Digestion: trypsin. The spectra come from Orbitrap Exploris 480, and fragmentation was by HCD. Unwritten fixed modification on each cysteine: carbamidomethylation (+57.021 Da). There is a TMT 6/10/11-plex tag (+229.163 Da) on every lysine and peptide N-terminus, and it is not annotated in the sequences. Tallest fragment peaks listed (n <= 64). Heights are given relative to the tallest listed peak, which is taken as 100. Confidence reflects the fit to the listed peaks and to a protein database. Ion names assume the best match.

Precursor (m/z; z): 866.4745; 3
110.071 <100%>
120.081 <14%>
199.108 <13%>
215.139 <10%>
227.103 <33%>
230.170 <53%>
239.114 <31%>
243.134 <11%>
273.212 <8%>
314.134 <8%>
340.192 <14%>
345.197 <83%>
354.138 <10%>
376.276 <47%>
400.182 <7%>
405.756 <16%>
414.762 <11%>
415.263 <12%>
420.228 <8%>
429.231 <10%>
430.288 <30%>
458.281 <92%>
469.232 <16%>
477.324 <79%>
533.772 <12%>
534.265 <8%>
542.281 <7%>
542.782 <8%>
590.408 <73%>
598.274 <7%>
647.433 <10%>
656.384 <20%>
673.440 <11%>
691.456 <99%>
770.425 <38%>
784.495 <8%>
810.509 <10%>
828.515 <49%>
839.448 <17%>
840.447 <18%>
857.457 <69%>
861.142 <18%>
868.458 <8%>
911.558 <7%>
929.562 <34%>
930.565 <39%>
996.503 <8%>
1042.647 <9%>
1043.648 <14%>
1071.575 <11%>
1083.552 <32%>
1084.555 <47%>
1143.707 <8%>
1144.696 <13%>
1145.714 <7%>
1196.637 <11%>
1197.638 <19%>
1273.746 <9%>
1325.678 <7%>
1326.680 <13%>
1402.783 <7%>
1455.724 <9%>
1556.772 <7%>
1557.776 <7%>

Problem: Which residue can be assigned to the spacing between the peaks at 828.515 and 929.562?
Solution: The gap comes to 101.047. The residue that fits is threonine (T), residue mass 101.048.

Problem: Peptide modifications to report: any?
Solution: Nope.

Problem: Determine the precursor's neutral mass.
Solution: Take the m/z, subtract 1.00728, multiply what remains by 3, and you get 2596.402 Da.

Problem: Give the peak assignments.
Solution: {"immonium H": 110.07, "internal-PT": 199.11, "internal-TL": 215.14, "internal-PE": 227.10, "intact tag": 230.17, "internal-TH": 239.11, "internal-EL": 243.13, "internal-SPE": 314.13, "b1": 345.20, "y1": 376.28, "internal-PTNS": 400.18, "y5-H2O++": 405.76, "y5++": 414.76, "a2": 430.29, "b2": 458.28, "internal-PELE": 469.23, "y2": 477.32, "y3": 590.41, "internal-PELEE": 598.27, "b4": 656.38, "y4-H2O": 673.44, "y4": 691.46, "b5": 770.43, "y5-H2O": 810.51, "y5": 828.52, "b6-H2O": 839.45, "b6-H2O M+1": 840.45, "b6": 857.46, "y6-H2O": 911.56, "y6": 929.56, "y6 M+1": 930.57, "y7": 1042.65, "b8": 1083.55, "b9": 1196.64, "b10": 1325.68}

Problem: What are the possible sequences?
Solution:
1. DIPTNSPELEETLTHTITK (prob. 99%)

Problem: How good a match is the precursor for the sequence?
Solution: That is an error of +0.6 ppm, since the calculated m/z is 866.4740.

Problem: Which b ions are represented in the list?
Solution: b1, b2, b4, b5, b6, b8, b9 and b10.